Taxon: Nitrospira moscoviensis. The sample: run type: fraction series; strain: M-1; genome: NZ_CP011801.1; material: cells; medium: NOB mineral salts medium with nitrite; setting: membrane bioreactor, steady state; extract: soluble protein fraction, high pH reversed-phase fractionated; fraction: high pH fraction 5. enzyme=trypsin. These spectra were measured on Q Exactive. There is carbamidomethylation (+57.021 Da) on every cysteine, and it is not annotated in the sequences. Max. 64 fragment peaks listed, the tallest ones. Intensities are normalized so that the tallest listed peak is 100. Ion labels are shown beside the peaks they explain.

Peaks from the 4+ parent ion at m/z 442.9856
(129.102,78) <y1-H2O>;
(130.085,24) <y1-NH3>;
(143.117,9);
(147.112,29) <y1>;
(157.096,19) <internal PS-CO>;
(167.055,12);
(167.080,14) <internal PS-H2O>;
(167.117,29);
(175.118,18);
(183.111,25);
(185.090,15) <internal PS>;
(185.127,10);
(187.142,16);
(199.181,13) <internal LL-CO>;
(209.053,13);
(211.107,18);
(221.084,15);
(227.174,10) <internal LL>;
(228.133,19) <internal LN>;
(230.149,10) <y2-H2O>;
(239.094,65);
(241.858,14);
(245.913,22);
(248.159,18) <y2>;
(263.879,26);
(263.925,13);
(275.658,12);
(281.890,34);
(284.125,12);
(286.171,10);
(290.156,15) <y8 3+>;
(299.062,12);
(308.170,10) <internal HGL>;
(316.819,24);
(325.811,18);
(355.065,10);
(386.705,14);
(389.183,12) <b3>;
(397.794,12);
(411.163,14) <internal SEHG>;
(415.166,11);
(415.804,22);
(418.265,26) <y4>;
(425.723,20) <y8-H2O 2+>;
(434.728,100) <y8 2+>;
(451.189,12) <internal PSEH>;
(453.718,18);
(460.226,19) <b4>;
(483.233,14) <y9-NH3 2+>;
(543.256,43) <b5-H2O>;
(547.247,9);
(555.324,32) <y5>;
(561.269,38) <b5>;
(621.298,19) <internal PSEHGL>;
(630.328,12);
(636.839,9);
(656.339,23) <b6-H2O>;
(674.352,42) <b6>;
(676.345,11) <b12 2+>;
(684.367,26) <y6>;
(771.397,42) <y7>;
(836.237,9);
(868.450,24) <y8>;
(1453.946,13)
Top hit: KMEATLLNPSEHGLTK
Posterior probability: 99%
Alternatives: none close
Elemental formula: C76H129N21O25S
Calculated mass: 1767.9189 Da
Error: -3.2 ppm
Bond coverage: 11 of 15
Species: Nitrospira moscoviensis
Neutral mass: 1767.913 Da
Order not fixed by the main ion series: K1-E3, L7-N8, G13-L14